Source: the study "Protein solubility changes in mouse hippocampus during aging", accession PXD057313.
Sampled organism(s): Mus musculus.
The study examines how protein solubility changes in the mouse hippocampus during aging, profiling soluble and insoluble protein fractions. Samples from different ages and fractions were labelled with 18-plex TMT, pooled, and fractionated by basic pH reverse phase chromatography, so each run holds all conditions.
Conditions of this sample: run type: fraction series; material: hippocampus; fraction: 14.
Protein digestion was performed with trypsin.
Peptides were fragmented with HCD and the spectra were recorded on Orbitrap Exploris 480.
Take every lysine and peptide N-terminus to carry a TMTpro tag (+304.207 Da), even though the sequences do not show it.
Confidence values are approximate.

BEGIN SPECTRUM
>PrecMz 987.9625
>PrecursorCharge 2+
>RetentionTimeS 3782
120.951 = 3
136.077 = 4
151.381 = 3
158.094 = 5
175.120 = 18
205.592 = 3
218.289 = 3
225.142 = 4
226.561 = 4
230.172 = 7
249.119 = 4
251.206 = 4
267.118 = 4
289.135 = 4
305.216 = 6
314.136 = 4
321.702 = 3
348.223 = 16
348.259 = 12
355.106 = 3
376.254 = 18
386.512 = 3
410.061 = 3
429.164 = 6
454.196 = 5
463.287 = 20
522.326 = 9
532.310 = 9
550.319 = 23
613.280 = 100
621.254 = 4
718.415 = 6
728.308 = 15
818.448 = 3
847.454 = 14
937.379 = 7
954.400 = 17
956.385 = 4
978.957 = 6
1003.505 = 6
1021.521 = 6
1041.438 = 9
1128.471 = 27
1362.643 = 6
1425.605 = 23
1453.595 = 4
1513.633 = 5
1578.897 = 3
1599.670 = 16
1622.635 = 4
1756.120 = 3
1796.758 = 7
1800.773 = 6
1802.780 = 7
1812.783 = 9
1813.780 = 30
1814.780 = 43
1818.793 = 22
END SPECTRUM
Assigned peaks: {"y1 +R": 175.120, "y5": 613.280, "y6 +D": 728.308, "y8 +PE": 954.400, "y9 +S": 1041.438, "y10 +S": 1128.471, "y13 +PAE": 1425.605, "y15 +SS": 1599.670, "b1 +A": 376.254, "b2 +S": 463.287, "b3 +S": 550.319, "b5 +PA": 718.415, "b6 +E": 847.454, "b8 +SS": 1021.521, "b11 +PED": 1362.643, "y1-NH3": 158.094, "y2-NH3": 289.135, "y8-NH3": 937.379, "b3-H2O": 532.310, "b8-H2O": 1003.505, "a1": 348.259, "a3": 522.326, "prec-H2O^2": 978.957, "internal SPE": 314.136, "internal SPED": 429.164, "imm(Y)": 136.077, "intact tag": 305.216}
Match: ASSPAESSPEDSGYMR
Reliability: 99%
Modified residues: only the fixed ones; Chemical formula: C75[13C]7H128N20[15N]2O32S; Precursor mass error: +7.2 ppm; Matched intensity: 63%; Cleavages seen: 10 of 15; Protein's organism: Mus musculus; Measured neutral mass: 1973.910 Da